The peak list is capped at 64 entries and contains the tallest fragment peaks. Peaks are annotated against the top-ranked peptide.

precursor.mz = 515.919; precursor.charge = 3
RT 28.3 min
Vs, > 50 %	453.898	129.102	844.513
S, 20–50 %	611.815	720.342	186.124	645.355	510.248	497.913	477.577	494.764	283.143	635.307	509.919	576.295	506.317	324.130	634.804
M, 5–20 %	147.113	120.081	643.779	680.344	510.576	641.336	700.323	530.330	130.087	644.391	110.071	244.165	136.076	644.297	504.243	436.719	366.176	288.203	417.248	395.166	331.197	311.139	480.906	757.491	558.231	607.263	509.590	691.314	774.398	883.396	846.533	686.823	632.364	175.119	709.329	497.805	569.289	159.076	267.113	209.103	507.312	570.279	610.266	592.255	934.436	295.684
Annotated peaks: 110.071 = immonium H, 129.102 = y1-H2O, 130.087 = y1-NH3, 136.076 = immonium Y, 147.113 = y1, 159.076 = a2, 295.684 = y5++, 324.130 = b3, 395.166 = b4, 453.898 = y11+++, 477.577 = y12+++, 494.764 = y8++, 509.919 = prec-H2O+++, 510.248 = prec-NH3+++, 558.231 = b5, 576.295 = y9++, 611.815 = y10++, 643.779 = b11++, 680.344 = y11++, 691.314 = b12-H2O++, 700.323 = b12++
Putative IDs:
- DAHAYPWDRSSLK (99%)
Calculated mass: 1544.7372 Da

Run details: Ion dissociation was performed by HCD. Source: synthetic peptides.